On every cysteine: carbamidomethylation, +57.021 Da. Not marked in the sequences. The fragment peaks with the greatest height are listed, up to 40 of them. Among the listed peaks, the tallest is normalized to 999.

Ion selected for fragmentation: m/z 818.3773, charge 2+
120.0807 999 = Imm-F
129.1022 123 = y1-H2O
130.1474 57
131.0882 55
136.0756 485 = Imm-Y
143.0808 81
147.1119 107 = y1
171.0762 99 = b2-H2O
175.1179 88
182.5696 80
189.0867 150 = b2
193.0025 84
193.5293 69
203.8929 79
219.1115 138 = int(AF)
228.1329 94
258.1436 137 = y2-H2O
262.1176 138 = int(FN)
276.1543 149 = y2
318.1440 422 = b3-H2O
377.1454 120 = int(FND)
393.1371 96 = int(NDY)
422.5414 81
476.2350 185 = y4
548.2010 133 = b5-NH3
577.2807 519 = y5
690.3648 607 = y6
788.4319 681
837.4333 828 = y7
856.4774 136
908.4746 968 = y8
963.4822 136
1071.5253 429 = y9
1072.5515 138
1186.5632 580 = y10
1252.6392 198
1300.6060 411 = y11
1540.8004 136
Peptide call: STFNDYAFLTAEEK
Conf.: 99%
Chemical formula: C74H106N16O26
Theoretical neutral mass: 1634.7464 Da
Error: -3.9 ppm
Backbone bonds with an ion: 11 of 13
Species: Homo sapiens
Residues the ladder does not order: S1-T2, A11-E12

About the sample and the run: The analysed material came from Homo sapiens. The peptide ions were fragmented by HCD.